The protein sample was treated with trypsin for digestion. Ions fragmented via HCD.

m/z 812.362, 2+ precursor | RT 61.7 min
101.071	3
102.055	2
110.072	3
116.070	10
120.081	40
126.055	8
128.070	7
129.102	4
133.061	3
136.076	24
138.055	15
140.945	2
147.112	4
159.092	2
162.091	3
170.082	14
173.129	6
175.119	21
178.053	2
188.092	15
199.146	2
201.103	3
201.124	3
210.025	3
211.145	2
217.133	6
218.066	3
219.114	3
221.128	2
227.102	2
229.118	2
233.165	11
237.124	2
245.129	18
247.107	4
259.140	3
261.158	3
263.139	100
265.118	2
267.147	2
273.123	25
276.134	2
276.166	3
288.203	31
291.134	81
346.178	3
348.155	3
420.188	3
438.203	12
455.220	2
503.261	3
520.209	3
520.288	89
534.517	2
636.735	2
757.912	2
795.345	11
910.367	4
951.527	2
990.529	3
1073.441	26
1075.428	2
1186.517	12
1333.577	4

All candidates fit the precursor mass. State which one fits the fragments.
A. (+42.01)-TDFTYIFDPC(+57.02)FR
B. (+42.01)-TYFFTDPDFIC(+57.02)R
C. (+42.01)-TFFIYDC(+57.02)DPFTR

(+42.01)-TFFIYDC(+57.02)DPFTR, choice C. How many b and y ions does each candidate match? 1 for A, 1 for B and 10 for C.

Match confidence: almost certain, 99%
Peak identities: 175.119 is y1 | 276.166 is y2 | 520.288 is y4 | 795.345 is y6 | 910.367 is y7 | 1073.441 is y8 | 1186.517 is y9 | 1333.577 is y10 | 291.134 is b2 | 438.203 is b3 | 259.140 is y2-NH3 | 503.261 is y4-NH3 | 273.123 is b2-H2O | 420.188 is b3-H2O | 116.070 is a1 | 263.139 is a2 | 217.133 is PF-CO internal | 233.165 is FI-CO internal | 245.129 is PF internal | 261.158 is FI internal | 346.178 is PFT internal | 120.081 is immonium F | 136.076 is immonium Y